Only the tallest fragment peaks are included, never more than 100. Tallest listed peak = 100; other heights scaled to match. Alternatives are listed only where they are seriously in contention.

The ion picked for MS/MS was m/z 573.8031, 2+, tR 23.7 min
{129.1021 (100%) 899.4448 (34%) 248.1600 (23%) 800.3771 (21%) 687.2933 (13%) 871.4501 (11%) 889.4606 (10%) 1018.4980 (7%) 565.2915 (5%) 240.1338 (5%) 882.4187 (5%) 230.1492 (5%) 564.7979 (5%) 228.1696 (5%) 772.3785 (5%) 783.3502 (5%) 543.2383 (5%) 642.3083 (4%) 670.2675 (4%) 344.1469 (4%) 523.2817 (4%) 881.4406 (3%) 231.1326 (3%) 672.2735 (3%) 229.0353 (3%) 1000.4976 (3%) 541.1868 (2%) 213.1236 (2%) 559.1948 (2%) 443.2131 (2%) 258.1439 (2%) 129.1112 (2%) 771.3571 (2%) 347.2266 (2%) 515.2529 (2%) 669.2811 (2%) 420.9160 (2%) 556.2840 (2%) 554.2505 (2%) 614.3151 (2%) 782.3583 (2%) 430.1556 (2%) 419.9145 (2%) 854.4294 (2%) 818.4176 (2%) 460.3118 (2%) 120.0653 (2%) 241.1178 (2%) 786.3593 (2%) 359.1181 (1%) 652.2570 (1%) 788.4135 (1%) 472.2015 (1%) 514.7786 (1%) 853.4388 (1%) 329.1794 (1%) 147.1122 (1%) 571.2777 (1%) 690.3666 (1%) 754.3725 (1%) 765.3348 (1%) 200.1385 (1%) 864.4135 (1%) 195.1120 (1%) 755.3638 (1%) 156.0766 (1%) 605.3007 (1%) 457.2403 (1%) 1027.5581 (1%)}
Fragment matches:
y1 120.0653
y2 248.1600
y3 347.2266
y4 460.3118
y6 690.3666
y7 818.4176
y8 889.4606
y9 1018.4980
b2 258.1439
b3 329.1794
b4 457.2403
b6 687.2933
b6++ 344.1469
b7 800.3771
b8 899.4448
y2-NH3 231.1326
y8-H2O 871.4501
y9-H2O 1000.4976
b2-H2O 240.1338
b2-NH3 241.1178
b5-H2O 554.2505
b6-H2O 669.2811
b6-NH3 670.2675
b7-H2O 782.3583
b7-NH3 783.3502
b8-H2O 881.4406
b8-NH3 882.4187
a2 230.1492
a7 772.3785
precursor-H2O++ 564.7979
precursor-NH3++ 565.2915
internal VK 228.1696
internal QDD 359.1181
internal AQDD 430.1556
internal DDLV 443.2131
internal QDDL 472.2015
Top candidate: KEAQDDLVKT [very strong, 99%]
Formula: C48H83N13O19 | Calculated mass: 1145.5928 Da | Precursor error: -1.0 ppm | Protein: Ezrin (EZR, P15311) | Protein's organism: Homo sapiens | Neutral mass: 1145.592 Da

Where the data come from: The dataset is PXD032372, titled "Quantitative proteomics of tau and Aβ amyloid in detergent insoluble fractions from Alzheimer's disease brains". Derived from Homo sapiens. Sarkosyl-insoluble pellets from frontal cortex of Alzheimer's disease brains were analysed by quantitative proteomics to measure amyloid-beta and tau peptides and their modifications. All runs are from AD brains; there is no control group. The sample: material: frontal cortex; clinical group: Alzheimer's disease. Cleaved with Lys-N. Acquired on Orbitrap Eclipse with HCD.